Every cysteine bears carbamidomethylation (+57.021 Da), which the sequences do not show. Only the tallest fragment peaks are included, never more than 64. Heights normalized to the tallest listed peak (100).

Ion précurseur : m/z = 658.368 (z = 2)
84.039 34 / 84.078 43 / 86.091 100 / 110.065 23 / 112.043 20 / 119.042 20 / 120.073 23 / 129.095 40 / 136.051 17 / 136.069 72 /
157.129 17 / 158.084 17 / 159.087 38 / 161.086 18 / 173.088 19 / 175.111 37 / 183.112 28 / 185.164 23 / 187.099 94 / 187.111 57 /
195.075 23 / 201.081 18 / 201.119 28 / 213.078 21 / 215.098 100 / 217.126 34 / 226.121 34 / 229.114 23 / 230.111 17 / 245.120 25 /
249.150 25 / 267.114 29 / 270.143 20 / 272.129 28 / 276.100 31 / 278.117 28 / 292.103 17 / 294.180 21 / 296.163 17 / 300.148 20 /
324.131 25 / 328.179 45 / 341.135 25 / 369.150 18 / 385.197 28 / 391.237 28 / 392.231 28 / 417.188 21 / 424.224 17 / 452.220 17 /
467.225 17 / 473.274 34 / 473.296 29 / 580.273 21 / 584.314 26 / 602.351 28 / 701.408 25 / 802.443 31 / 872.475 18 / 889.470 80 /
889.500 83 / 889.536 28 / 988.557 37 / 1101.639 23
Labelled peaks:
- y4, 473.274
- y6, 701.408
- y7, 802.443
- y8, 889.470
- y9, 988.557
- y10, 1101.639
- y5-H2O, 584.314
- a2, 187.111
Ranked matches:
1) DVLVSTVEALNR: 99%
PTMs: none
Chemical formula: C56H98N16O20
Share of listed intensity explained: 15%
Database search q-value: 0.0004
Source protein: Protein translocase subunit SecDF (secDF, O32047)
Position in protein: 59-70
Species: Bacillus subtilis
Neutral mass: 1314.721 Da

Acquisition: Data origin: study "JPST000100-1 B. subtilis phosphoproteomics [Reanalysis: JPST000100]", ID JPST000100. Source organism: Bacillus subtilis. Sample conditions: extract: phosphopeptide enrichment. The proteins underwent trypsin digestion. For these measurements the instrument was TripleTOF 5600.